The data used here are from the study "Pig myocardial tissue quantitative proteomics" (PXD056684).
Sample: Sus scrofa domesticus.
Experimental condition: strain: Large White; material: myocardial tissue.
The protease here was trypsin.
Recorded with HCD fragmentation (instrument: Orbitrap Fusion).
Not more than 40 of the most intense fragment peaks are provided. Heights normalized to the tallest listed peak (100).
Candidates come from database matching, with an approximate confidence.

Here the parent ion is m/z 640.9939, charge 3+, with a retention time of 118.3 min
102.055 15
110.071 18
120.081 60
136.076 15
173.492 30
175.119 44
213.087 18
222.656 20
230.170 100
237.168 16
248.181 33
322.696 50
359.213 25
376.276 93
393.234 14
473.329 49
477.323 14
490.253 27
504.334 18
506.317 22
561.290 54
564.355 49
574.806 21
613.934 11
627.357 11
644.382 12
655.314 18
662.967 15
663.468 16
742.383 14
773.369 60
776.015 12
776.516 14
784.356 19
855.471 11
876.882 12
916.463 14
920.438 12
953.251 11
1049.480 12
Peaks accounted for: 175.119 is y1 | 222.656 is y3^2+ | 644.382 is y5 | 322.696 is y5^2+ | 574.806 is y9^2+ | 359.213 is b1 | 490.253 is b2 | 561.290 is b3 | 773.369 is b5 | 920.438 is b6 | 1049.480 is b7 | 627.357 is y5-NH3 | 742.383 is y6-NH3 | 855.471 is y7-NH3 | 213.087 is int. PD | 102.055 is immonium E | 120.081 is immonium F | 230.170 is cleaved tag
Peptide call: [+229.1629]-EMAPDFELDAELRR
Confidence in the match: 0.99
PTMs: a TMT 6/10/11-plex tag on the N-terminus
Formula: C80[13C]4H134N21[15N]O27S
Mass error: -0.8 ppm
Matched intensity: 52%
Backbone bonds with an ion: 9 of 13
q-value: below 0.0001
Residues whose order the peaks leave open: P4-D5, L8-D9, A10-E11, L12-R13